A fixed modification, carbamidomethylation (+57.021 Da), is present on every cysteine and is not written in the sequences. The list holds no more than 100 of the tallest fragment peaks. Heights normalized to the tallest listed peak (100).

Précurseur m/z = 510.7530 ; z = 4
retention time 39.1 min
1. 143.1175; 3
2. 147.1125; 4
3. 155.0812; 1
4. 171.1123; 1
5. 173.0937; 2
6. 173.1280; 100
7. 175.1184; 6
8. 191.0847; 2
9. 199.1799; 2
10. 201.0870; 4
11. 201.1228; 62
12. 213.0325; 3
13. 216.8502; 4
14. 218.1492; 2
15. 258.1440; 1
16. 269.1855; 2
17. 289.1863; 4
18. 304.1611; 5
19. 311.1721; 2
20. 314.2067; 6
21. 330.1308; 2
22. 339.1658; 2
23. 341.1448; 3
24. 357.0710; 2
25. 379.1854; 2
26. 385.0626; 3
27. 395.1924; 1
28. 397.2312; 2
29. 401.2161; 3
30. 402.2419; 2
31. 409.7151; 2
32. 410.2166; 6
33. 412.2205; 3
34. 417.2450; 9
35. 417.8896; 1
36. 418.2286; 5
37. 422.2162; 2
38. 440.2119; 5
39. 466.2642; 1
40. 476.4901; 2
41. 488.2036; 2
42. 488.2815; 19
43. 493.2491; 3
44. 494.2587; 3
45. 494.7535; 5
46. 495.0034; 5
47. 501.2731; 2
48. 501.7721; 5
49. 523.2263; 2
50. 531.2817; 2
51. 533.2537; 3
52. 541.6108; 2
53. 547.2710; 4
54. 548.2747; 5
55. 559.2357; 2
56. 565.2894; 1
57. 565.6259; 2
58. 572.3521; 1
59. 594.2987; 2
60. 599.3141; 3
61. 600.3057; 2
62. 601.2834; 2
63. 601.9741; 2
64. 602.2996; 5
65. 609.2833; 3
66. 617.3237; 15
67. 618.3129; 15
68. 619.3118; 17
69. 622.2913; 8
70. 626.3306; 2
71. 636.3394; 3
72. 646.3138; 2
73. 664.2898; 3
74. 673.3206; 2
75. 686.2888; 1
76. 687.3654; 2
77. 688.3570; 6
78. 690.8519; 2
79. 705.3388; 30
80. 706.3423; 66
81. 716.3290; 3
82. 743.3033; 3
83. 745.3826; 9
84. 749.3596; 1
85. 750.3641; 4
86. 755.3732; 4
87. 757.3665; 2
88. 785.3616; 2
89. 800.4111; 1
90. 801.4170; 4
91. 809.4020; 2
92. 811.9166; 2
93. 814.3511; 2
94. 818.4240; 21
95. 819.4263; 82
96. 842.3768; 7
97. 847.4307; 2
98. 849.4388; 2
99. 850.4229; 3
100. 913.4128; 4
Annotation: y1 +R (175.12), y3 +QV (402.24), y4 +E (531.28), y5 +D (646.31), y10++ (626.33), y10+++ (417.89), y11++ +E (690.85), y13++ +LE (811.92), y13+++ (541.61), y14++ +A (847.43), b10++ (565.29), y10-H2O++ (617.32), b2-CH4SO (155.08), a2 (191.08), p-CH4SO++++ (494.75), p-CH4SO++++ M+1 (495.00)
Top hit: M[Oxidation]AQALEELRAQHDEQVR
Estimated confidence: good, 90%
Modified residues: oxidation on M1 | Error: -1.2 ppm | Protein: Lamin-B2 (LMNB2, F1MJI7) | Protein's organism: Bos taurus | Observed mass: 2038.983 Da
Another precursor seems to contribute: VGGHAAEYGAEALER, 3+, precursor 510.58. Ions: y2 (304.16), y3 (417.25), b5 (422.22), y4 (488.28), b6 (493.25), b7 (622.29), y6 (688.36), y7 (745.38), b8 (785.36), b9 (842.38), b10 (913.41)

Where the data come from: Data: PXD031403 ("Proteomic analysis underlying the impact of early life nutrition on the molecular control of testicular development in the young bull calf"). Source organism: Bos taurus. The proteins underwent trypsin digestion. Instrument = Q Exactive; fragmentation = HCD.